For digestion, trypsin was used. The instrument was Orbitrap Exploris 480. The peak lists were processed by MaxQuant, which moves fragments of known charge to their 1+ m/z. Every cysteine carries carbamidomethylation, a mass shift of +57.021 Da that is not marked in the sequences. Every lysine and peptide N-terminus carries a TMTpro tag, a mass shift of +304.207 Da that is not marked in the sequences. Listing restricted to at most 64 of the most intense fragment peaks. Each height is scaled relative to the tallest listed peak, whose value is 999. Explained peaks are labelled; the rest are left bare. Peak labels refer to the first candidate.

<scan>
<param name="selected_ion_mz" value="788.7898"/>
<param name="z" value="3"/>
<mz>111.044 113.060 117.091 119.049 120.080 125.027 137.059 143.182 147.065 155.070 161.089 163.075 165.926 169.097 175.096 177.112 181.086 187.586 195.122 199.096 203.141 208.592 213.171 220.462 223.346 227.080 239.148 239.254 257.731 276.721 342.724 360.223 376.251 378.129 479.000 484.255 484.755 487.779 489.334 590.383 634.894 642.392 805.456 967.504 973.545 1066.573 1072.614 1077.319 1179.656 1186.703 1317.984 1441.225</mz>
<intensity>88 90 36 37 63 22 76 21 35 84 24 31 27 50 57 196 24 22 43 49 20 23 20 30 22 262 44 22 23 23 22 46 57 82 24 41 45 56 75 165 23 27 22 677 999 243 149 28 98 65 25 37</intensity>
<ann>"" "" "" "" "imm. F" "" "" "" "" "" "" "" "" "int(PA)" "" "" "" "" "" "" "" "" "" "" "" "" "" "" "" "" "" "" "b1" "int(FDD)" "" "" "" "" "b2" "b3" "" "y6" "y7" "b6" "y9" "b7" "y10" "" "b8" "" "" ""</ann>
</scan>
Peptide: ALTFDDVLLVPAYSAVLPR, probability 0.99
Mods: only the fixed ones
Molecular formula: C105[13C]7H179N23[15N]2O30
Error: +2.1 ppm
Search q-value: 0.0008
Observed mass: 2363.348 Da